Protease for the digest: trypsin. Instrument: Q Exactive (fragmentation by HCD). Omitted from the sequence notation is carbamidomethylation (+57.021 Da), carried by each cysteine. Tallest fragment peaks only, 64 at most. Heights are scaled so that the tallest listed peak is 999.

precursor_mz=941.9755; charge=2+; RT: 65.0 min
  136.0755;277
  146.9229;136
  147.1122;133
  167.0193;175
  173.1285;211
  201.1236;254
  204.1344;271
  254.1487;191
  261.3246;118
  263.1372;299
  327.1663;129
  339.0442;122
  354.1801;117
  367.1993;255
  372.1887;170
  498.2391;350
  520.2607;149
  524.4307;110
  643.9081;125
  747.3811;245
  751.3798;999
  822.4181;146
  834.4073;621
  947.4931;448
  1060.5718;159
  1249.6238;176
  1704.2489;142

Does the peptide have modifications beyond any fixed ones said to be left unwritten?
None to report.

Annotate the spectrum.
y1 147.1122 | y2 204.1344 | y3 367.1993 | y4 498.2391 | y7 751.3798 | y8 822.4181 | y12 1249.6238 | b2 201.1236 | b4 372.1887 | y14-H2O^2 747.3811 | b4-H2O 354.1801 | a2 173.1285 | internal PGV 254.1487 | internal YV 263.1372 | Imm-Y 136.0755

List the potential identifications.
SLGNYVGIQEAPGVMYGK (secure)

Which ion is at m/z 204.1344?
m/z 204.1344 is identified as y2, representing the last 2 residues (GK), charge 1+.